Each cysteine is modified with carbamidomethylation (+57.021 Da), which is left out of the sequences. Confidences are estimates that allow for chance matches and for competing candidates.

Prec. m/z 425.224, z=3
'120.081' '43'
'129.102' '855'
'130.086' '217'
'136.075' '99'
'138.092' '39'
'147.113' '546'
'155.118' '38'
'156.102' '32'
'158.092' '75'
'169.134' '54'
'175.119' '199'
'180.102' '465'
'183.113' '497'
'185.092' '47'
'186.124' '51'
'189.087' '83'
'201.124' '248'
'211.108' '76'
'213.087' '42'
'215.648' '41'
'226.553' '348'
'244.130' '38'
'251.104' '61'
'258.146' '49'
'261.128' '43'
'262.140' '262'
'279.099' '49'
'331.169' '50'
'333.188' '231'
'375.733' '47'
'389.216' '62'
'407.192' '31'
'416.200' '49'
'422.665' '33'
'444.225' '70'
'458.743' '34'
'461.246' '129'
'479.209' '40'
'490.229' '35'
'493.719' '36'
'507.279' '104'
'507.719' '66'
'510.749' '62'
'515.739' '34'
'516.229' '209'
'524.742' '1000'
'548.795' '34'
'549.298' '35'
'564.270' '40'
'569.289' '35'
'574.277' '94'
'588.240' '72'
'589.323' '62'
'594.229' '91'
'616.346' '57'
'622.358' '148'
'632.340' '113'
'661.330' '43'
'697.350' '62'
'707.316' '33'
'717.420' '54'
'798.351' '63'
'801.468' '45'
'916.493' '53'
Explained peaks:
147.113,y1 +K
138.092,y2++ +Q
389.216,y3 +N
616.346,y5 +NI
801.468,y7 +GK
916.493,y8 +D
458.743,y8++
507.279,y9++ +P
261.128,b2 +IM(ox)
564.270,b10++
129.102,y1-H2O
130.086,y1-NH3
258.146,y2-NH3
Rank 1: IM(ox)PDGKNINQK
Confidence: 99%
Next best: none in contention
PTMs: oxidation on M2 | Explained intensity: 27% | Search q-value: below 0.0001

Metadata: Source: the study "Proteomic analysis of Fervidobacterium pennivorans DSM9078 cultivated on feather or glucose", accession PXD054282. Sample from Fervidobacterium pennivorans DSM 9078. Protein digestion was performed with trypsin. Measurements were performed with Orbitrap Exploris 480 as the instrument.